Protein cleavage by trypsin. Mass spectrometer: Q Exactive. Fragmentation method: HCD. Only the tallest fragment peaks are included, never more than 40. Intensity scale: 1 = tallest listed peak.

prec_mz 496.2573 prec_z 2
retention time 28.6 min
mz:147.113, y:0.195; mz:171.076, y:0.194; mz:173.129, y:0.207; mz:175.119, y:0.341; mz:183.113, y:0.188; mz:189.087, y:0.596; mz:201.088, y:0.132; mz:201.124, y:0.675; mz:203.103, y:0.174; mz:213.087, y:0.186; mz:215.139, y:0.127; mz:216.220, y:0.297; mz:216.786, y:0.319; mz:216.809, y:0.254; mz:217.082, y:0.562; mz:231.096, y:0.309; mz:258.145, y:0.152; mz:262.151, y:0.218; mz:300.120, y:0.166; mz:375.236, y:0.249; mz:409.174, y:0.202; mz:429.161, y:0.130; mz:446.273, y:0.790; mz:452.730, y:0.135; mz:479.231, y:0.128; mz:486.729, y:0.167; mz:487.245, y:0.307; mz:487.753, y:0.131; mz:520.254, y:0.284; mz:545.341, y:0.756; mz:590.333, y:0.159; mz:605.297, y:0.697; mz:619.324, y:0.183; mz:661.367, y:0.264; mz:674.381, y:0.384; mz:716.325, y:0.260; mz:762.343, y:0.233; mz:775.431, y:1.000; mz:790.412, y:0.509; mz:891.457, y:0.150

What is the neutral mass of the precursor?
By the relation M = (m/z − 1.00728) × 2, M is 990.500 Da.

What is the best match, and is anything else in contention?
ESTEELRK
How sure: probable

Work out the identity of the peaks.
147.113 y1, 189.087 a2, 217.082 b2, 300.120 b3-H2O, 429.161 b4-H2O, 545.341 y4, 674.381 y5, 775.431 y6

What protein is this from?
Coiled-coil domain containing 146 (CCDC146, A0A3Q1MCL2), residues 181 to 188.